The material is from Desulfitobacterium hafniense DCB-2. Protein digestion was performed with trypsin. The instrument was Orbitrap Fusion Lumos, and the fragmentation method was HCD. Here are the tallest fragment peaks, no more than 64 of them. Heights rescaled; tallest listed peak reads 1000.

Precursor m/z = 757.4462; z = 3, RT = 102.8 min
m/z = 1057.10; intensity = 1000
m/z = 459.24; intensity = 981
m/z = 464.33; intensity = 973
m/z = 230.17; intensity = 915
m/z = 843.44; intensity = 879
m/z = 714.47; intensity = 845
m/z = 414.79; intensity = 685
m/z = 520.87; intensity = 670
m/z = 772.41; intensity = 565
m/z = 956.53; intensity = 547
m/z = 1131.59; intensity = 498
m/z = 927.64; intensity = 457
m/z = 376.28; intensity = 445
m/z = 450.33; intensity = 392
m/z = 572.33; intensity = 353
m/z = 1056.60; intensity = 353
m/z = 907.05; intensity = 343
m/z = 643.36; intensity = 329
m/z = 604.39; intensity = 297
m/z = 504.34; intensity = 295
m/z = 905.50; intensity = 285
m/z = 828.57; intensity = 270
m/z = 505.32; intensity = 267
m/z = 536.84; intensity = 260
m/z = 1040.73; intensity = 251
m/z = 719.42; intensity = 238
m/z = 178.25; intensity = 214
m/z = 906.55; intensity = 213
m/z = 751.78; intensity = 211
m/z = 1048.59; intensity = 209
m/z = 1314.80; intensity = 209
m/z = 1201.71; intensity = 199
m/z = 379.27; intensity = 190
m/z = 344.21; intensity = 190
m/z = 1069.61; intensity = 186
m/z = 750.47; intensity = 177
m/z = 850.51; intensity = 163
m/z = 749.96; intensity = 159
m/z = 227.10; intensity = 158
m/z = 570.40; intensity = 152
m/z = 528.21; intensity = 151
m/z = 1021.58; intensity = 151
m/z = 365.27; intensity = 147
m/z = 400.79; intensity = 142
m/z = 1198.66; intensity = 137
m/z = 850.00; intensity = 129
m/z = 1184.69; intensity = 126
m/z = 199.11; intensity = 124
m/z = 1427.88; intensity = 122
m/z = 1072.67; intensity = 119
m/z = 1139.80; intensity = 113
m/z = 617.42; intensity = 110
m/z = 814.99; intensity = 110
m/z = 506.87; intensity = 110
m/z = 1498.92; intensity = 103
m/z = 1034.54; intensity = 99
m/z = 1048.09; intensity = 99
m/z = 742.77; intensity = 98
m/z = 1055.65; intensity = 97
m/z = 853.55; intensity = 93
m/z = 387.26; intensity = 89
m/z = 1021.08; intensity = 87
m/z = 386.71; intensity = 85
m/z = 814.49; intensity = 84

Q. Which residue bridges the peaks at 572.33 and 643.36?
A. The spacing of 71.03 matches alanine (A), whose residue mass is 71.04.

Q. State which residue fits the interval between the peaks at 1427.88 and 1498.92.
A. The residue matching the gap of 71.04 is alanine (A), residue mass 71.04.

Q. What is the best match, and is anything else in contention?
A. [+229.1629]-NDLAEAIIETTRPIQK[+229.1629] (prob. 0.99)

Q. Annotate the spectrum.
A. cleaved tag (230.17), b1 (344.21), y1 (376.28), b2 (459.24), y2 (504.34), y7++ (536.84), b3 (572.33), y3 (617.42), b4 (643.36), y4 (714.47), y11++ (749.96), y11++ isotope (750.47), precursor-NH3+++ (751.78), b5 (772.41), y12++ (814.49), y12++ isotope (814.99), b6 (843.44), y13++ (850.00), y13++ isotope (850.51), y5-NH3 (853.55), y14++ (906.55), y14++ isotope (907.05), b7 (956.53), y7-NH3 (1055.65), b8 (1069.61), y7 (1072.67), y8-NH3 (1184.69), b9 (1198.66), y8 (1201.71), y9 (1314.80), y10 (1427.88), y11 (1498.92)

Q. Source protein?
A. Tryptophan--tRNA ligase (trpS, B8FS34), residues 273 to 288.

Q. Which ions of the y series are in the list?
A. y1, y2, y3, y4, y7, y8, y9, y10, y11, y12, y13 and y14.

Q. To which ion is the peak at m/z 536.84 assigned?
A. m/z 536.84 is assigned as y7++, that is, the last 7 residues (TTRPIQK), charge 2+.

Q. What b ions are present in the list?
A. b1, b2, b3, b4, b5, b6, b7, b8 and b9.